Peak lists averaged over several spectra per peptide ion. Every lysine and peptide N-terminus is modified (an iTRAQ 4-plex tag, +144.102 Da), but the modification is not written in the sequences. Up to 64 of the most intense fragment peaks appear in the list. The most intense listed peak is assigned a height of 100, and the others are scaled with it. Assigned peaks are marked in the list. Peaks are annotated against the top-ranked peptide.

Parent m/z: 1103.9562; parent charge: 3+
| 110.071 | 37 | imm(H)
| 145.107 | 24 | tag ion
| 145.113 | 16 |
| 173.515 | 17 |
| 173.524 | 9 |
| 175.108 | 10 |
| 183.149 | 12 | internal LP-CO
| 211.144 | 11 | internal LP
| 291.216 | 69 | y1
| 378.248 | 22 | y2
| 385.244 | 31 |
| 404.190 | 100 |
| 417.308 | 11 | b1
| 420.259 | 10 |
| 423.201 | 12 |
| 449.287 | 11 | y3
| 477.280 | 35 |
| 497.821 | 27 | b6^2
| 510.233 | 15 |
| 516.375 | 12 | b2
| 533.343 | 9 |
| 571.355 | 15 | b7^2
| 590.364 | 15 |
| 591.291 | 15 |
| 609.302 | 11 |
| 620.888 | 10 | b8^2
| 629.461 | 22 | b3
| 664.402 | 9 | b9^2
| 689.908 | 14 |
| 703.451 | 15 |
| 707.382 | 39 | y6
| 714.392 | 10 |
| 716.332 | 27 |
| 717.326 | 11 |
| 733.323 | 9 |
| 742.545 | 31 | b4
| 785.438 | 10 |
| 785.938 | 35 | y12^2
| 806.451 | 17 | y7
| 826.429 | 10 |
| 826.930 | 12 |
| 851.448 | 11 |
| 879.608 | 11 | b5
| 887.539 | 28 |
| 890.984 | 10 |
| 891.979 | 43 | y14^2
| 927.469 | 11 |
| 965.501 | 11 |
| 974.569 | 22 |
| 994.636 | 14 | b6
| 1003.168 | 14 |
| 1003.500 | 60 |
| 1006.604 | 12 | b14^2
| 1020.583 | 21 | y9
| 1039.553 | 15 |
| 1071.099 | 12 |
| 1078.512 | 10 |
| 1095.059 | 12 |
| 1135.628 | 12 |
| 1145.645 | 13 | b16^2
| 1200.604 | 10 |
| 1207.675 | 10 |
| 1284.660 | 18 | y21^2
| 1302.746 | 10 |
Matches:
1) KVLIHDFVSSLPDKYDTLVGSNASK, probability 0.99
Chemical formula: C139[13C]12H245N35[15N]4O43; Theoretical neutral mass: 3308.8467 Da; Share of listed intensity explained: 44%; Protein match: Multidrug resistance protein 1 (PF3D7_0523000, Q7K6A5); Protein positions: 538-562; Taxon: Plasmodium falciparum; Order not fixed by the main ion series: S10-L11, P12-D13, Y15-D16, T17-L18, G20-N22

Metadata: Origin (species): Plasmodium falciparum. The spectra were recorded with HCD fragmentation.